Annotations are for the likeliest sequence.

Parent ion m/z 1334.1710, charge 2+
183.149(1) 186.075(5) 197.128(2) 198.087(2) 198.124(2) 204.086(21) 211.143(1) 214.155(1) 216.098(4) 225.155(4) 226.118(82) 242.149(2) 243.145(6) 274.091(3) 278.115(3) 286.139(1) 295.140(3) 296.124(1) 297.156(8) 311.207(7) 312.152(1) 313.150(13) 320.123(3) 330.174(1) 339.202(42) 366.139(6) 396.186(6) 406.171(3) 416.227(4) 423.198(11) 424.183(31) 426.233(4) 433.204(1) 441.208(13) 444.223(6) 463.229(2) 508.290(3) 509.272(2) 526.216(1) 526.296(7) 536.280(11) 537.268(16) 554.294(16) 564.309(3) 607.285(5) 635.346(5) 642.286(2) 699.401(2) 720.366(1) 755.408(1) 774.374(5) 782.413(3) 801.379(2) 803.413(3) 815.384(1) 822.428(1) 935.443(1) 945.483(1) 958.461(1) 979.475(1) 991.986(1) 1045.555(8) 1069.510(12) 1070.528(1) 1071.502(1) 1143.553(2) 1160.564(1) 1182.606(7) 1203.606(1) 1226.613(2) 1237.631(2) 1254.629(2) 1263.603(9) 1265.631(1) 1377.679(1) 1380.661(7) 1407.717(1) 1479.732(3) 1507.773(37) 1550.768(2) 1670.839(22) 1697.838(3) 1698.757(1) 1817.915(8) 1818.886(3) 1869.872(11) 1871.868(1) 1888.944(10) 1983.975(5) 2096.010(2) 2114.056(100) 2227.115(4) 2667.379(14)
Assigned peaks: internal-LP-CO at 183.149, internal-PV at 197.128, b2-H2O+ at 198.087, internal-PQ-CO at 198.124, internal-LP at 211.143, internal-QL-CO at 214.155, b2+ at 216.098, internal-PQ at 226.118, internal-QL at 242.149, internal-DVA at 286.139, b3-H2O+ at 295.140, b3-NH3+ at 296.124, internal-PQA at 297.156, internal-PVD at 312.152, b3+ at 313.150, internal-FGD at 320.123, internal-PQL at 339.202, b4-H2O+ at 423.198, b4-NH3+ at 424.183, internal-SPQL at 426.233, b4+ at 441.208, internal-PQAF at 444.223, internal-PVEH at 463.229, a5+ at 526.296, b5-H2O+ at 536.280, b5-NH3+ at 537.268, b5+ at 554.294, y5+ at 564.309, internal-PQAFY at 607.285, y6+ at 635.346, b17-H2O++ at 958.461, y10+ at 1045.555, b10-NH3+ at 1143.553, b10+ at 1160.564, y11+ at 1182.606, y22++ at 1226.613, y14+ at 1507.773, y15+ at 1670.839, y16+ at 1817.915, b16+ at 1818.886, y17+ at 1888.944, y19+ at 2114.056, y20+ at 2227.115
Interpretation: QSPQLPQAFYPVEHPVDVAFGDIL
How sure: high, 99%
Other contenders: -
Mods: none
Calculated mass: 2666.3381 Da
Error: -4.0 ppm
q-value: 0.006
Protein match: Peptidyl-glycine alpha-amidating monooxygenase (Pam, P97467)
Species: Mus musculus

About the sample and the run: Taxonomy: Mus musculus. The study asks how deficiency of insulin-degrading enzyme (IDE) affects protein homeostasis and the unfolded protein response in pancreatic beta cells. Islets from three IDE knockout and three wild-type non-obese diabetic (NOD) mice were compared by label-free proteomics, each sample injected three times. Experimental condition: strain: NOD; material: pancreatic islets. Proteins were subjected to digestion with trypsin. Measurements were performed with timsTOF as the instrument. Fragment m/z values are singly charged equivalents where a charge could be assigned, and as recorded otherwise.